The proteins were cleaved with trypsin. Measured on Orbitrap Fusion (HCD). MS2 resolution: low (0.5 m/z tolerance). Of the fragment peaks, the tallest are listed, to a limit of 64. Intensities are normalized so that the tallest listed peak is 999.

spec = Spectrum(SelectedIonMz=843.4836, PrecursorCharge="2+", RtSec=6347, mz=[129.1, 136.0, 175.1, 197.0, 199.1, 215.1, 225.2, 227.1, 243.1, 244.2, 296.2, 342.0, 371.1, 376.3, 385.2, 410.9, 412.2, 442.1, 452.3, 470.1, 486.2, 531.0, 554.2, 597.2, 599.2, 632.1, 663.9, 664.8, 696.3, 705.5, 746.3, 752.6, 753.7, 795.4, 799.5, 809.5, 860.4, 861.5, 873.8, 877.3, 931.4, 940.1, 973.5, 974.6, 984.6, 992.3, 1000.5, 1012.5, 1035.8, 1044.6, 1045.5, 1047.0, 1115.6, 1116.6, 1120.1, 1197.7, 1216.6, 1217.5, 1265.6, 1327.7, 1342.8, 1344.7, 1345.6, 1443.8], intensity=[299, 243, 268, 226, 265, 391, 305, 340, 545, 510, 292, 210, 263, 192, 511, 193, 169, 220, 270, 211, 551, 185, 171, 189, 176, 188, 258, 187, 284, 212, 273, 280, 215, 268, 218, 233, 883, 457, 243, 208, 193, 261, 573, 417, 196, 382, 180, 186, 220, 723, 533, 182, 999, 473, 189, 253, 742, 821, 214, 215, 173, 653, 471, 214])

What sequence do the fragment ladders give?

Neutral precursor mass: 1684.953 Da, from m/z 843.4836 at charge 2+.

We read the y series from the C-terminus, starting from water plus a proton (19.018):
y1 175.1: +156.1 = R
y3 385.2: +210.1 = perhaps L/I + P (order unknown)
y4 486.2: +101.0 = T
y5 599.2: +113.0 = L/I
y6 746.3: +147.1 = F
y7 860.4: +114.1 = N
y8 973.5: +113.1 = L/I
y9 1044.6: +71.1 = A
y10 1115.6: +71.0 = A
y11 1216.6: +101.0 = T
y12 1344.7: +128.1 = K/Q
y13 1443.8: +99.1 = V
Step from the last y ion to MH+: 242.2 = perhaps E + L/I, or K/Q + N (order unknown)

The b series is read from the N-terminus and starts from a proton (1.007):
b2 243.1: +242.1 = perhaps E + L/I, or K/Q + N (order unknown)
b3 342.0: +98.9 = V
b4 470.1: +128.1 = K/Q

What the steps support is {242.1}V(K/Q)TAALNFLT{210.1}R; they leave the rest open. Read L as L or I.

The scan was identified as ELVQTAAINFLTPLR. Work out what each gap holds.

Gap 242.1 -> EL (242.127)
Gap 210.1 -> PL (210.137)
Whole peptide: calculated 1684.951 Da, measured 1684.953.

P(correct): 99%
Matched peaks: 175.1 -> y1; 215.1 -> a2; 243.1 -> b2; 342.0 -> b3; 385.2 -> y3; 452.3 -> b4-H2O; 470.1 -> b4; 486.2 -> y4; 554.2 -> b5-NH3; 599.2 -> y5; 696.3 -> b7-NH3; 746.3 -> y6; 860.4 -> y7; 861.5 -> y7 M+1; 973.5 -> y8; 974.6 -> y8 M+1; 1044.6 -> y9; 1045.5 -> y9 M+1; 1115.6 -> y10; 1116.6 -> y10 M+1; 1216.6 -> y11; 1327.7 -> y12-NH3; 1344.7 -> y12; 1345.6 -> y12 M+1; 1443.8 -> y13